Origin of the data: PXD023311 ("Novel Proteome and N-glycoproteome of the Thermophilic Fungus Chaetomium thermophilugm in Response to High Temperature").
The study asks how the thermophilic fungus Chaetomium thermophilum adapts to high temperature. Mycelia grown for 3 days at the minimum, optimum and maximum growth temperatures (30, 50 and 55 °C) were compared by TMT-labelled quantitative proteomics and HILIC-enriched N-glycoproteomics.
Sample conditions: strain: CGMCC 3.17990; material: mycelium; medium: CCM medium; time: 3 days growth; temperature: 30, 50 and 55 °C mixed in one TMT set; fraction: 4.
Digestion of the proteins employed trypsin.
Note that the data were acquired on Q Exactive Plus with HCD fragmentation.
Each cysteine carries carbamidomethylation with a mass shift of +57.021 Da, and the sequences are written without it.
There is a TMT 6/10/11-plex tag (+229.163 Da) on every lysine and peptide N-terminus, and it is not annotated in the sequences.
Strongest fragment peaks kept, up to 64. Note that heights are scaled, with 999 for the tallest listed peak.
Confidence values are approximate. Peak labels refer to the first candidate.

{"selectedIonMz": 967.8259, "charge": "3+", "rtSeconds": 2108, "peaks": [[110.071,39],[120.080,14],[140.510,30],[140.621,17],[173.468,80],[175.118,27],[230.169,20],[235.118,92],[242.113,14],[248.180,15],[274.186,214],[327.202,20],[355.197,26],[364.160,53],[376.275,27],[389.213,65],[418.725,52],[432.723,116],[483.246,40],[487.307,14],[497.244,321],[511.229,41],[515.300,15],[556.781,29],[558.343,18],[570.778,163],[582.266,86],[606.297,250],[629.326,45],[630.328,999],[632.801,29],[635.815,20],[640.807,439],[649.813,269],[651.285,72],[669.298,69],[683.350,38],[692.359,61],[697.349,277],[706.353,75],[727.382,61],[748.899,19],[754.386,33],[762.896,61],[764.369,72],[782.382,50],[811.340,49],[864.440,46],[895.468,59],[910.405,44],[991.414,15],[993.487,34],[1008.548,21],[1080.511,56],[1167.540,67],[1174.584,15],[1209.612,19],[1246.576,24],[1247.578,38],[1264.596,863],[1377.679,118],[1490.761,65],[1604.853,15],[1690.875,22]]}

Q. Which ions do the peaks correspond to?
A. b4 = 630.328; y11 = 1264.596; b10-18^2 = 640.807; b7^2 = 497.244; b11-18^2 = 697.349; b10^2 = 649.813; b9^2 = 606.297; y2 = 274.186; b8^2 = 570.778; y12 = 1377.679; b6^2 = 432.723; int. PH = 235.118; int. PHEFA = 582.266; b11^2 = 706.353; int. PHEFAS = 669.298; y10 = 1167.540; y3 = 389.213; y13 = 1490.761; b12^2 = 762.896; b5 = 727.382; y9 = 1080.511; int. PHE = 364.160; y6 = 811.340; b6 = 864.440; y7 = 910.405; int. PHEF = 511.229; H immonium = 110.071; y11-17 = 1247.578; b7 = 993.487; y11^2 = 632.801; y1 = 175.118; int. IPSG = 355.197; y11-18 = 1246.576; y15 = 1690.875; cleaved tag = 230.169; b3 = 515.300; a3 = 487.307; int. PSG = 242.113; F immonium = 120.080

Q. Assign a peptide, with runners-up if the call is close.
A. DGIDPHEFASLLIPSGLVCFDDVR
Confidence: 99%

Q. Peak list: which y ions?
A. y1, y2, y3, y6, y7, y9, y10, y11, y12, y13 and y15.

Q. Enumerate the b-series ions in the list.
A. b3, b4, b5, b6, b7, b8, b9, b10, b11 and b12.